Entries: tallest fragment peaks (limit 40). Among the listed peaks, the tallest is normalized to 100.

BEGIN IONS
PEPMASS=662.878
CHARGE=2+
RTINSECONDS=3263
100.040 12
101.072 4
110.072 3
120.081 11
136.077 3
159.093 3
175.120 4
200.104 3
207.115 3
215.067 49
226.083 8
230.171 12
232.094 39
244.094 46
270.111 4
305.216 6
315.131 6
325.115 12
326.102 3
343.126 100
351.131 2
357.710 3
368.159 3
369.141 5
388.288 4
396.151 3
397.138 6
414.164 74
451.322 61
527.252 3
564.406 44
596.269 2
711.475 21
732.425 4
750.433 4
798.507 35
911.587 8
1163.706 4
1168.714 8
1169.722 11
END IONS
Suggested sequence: (+42.01)-GDQALSFLK(+304.21)
Reliability: very high
Could also be: n/a
PTMs: acetylation on the N-terminus and a TMTpro tag on K9
Molecular formula: C54[13C]7H98N12[15N]2O18
Monoisotopic mass: 1323.7359 Da
Share of listed intensity explained: 80%
Cleavages seen: 8 of 8
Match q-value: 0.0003
Source protein: ADP/ATP translocase 1 (Slc25a4, P48962)
Protein's organism: Mus musculus
Observed mass: 1323.741 Da
Fragment matches:
- 100.040: b1
- 101.072: immonium Q
- 120.081: immonium F
- 200.104: int QA
- 215.067: b2
- 244.094: int DQ
- 305.216: cleaved tag
- 315.131: a3
- 325.115: b3-H2O
- 326.102: b3-NH3
- 343.126: b3
- 396.151: b4-H2O
- 397.138: b4-NH3
- 414.164: b4
- 451.322: y1
- 527.252: b5
- 564.406: y2
- 596.269: b6-H2O
- 711.475: y3
- 798.507: y4
- 911.587: y5

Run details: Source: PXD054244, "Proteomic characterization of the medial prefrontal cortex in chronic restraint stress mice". The sample derives from Mus musculus. Sample conditions: material: medial prefrontal cortex. The proteins had been digested by trypsin. Which instrument? Orbitrap Fusion Lumos.